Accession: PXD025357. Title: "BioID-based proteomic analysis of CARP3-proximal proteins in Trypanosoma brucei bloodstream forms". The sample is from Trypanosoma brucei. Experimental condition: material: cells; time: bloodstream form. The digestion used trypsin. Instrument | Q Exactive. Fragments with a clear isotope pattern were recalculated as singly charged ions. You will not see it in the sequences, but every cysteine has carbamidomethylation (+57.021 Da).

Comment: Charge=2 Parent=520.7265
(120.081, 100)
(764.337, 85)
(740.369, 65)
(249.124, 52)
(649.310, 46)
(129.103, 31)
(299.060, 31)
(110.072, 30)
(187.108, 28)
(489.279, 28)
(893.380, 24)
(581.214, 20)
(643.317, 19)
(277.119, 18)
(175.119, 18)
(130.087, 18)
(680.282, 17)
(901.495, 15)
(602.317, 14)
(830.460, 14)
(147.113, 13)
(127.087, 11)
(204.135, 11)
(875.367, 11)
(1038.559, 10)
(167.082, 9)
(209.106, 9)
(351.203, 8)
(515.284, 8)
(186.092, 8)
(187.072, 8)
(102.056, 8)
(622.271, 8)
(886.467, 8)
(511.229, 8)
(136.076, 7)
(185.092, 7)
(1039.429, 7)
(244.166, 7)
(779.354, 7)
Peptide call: FEDCGGTVR [99%]
Calculated monoisotopic mass: 1039.4393 Da
Taxon: Trypanosoma brucei
Precursor neutral mass: 1039.438 Da
Order not fixed by the main ion series: G5-V8
Assigned peaks: 102.06: imm(E), 120.08: imm(F), 175.12: y1, 249.12: a2, 277.12: b2, 489.28: y5, 649.31: y6, 764.34: y7, 875.37: y8-H2O, 893.38: y8